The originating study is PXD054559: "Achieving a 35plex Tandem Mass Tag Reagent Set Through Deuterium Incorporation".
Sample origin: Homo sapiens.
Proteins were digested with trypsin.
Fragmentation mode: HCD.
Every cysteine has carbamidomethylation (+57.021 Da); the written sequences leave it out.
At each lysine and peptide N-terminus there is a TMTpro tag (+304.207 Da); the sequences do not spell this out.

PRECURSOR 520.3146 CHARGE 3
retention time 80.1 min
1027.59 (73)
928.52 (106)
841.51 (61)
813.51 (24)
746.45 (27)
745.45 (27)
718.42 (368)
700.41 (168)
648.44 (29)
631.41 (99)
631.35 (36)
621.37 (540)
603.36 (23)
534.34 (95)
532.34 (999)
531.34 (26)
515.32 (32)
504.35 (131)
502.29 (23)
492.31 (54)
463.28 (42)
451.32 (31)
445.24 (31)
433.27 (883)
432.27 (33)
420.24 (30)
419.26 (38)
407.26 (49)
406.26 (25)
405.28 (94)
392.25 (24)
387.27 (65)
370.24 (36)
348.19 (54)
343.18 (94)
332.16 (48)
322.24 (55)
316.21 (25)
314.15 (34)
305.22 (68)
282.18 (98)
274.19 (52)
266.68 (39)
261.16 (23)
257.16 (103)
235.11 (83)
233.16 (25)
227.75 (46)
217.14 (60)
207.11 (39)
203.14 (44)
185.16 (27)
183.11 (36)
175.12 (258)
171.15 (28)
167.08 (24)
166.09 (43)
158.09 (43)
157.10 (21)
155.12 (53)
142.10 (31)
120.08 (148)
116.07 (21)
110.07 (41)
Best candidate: QVVN[-17.0265]IPSFIVR
Chance of being right: 0.50
Other candidates: n/a
Measured neutral mass: 1557.922 Da
Peak annotations: 120.08 is imm F; 158.09 is y1-NH3+; 175.12 is y1+; 207.11 is internal-SF-CO; 233.16 is internal-FI-CO; 235.11 is internal-SF; 257.16 is y2-NH3+; 261.16 is internal-FI; 274.19 is y2+; 305.22 is whole tag; 314.15 is internal-PSF-H2O; 332.16 is internal-PSF; 348.19 is internal-SFI; 370.24 is y3-NH3+; 387.27 is y3+; 405.28 is a1+; 433.27 is b1+; 445.24 is internal-IPSF; 504.35 is a2+; 515.32 is b2-NH3+; 532.34 is b2+; 534.34 is y4+; 603.36 is y5-H2O+; 621.37 is y5+; 631.41 is b3+; 700.41 is y6-H2O+; 718.42 is y6+; 813.51 is a5+; 841.51 is b5+; 928.52 is y8+; 1027.59 is y9+